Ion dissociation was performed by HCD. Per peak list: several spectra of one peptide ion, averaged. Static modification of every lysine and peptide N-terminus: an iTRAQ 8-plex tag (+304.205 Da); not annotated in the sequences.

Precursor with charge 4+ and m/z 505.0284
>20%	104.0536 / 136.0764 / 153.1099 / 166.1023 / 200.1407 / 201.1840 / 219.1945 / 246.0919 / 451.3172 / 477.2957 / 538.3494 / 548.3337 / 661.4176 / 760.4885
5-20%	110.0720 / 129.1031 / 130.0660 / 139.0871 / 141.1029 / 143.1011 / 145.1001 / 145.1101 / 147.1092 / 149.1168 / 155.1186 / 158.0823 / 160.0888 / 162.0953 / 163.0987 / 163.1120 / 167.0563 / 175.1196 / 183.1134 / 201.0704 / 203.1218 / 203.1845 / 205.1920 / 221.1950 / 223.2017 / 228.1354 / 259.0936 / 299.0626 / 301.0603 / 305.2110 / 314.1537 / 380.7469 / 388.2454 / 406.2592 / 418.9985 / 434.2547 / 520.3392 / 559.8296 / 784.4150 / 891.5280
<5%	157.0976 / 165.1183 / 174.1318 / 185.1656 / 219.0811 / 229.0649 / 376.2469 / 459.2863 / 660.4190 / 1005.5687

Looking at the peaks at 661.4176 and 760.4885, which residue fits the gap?
The spacing comes out at 99.0709. That corresponds to valine (V), residue mass 99.0684.

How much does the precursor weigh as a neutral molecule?
Using (m/z − 1.00728) × 4, the mass is 2016.084 Da.

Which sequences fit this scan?
TAALVMNIDDMSK
Confidence: firm, 99%
Other possibilities: none

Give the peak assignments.
451.3172 is y1+ | 538.3494 is y2+ | 784.4150 is y4+ | 406.2592 is b1+ | 477.2957 is b2+ | 548.3337 is b3+ | 661.4176 is b4+ | 760.4885 is b5+ | 891.5280 is b6+ | 1005.5687 is b7+ | 459.2863 is b2-H2O+ | 520.3392 is a3+ | 200.1407 is NI-CO internal | 201.0704 is MS-H2O internal | 219.0811 is MS internal | 228.1354 is NI internal | 246.0919 is MN internal | 104.0536 is M immonium | 305.2110 is whole tag

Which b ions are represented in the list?
b1, b2, b3, b4, b5, b6 and b7.

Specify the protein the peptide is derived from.
UDP-3-O-(3-hydroxymyristoyl)glucosamine N-acyltransferase (lpxD, P21645), residues 316 to 328.

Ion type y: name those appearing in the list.
y1, y2 and y4.

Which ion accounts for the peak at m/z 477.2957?
Assignment for m/z 477.2957: b2+, i.e. the first 2 residues (TA), charge 1+.